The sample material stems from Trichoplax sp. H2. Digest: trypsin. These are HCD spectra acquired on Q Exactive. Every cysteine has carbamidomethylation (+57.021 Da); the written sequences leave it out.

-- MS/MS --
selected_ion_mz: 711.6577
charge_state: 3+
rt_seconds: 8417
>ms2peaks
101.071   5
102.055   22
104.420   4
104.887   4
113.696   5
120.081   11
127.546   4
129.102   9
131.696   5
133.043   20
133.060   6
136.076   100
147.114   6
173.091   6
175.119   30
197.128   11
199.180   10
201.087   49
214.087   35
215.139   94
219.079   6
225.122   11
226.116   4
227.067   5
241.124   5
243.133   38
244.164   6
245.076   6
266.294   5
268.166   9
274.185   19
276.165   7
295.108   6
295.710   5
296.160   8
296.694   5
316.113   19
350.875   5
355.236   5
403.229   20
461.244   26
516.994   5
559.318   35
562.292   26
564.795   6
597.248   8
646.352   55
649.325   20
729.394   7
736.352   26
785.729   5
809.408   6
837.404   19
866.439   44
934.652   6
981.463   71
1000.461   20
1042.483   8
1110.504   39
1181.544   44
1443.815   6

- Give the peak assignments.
  101.071 [imm. Q] | 102.055 [imm. E] | 133.043 [imm. C(cam)] | 136.076 [imm. Y] | 175.119 [y1] | 199.180 [a2] | 276.165 [y2] | 355.236 [b3] | 461.244 [y4] | 562.292 [y5] | 649.325 [y6] | 729.394 [b7] | 736.352 [y7] | 837.404 [y8] | 1000.461 [y9]

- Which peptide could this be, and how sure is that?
  LLQM[Oxidation]AGVEDCYTSSTGQTR (99%)
Probable co-eluting peptide: ELAEDGYSGVEVR, charge 2, m/z 712.34; its peaks: 243.133 [b2] | 274.185 [y2] | 403.229 [y3] | 559.318 [y5] | 646.352 [y6] | 809.408 [y7] | 866.439 [y8] | 981.463 [y9] | 1110.504 [y10] | 1181.544 [y11]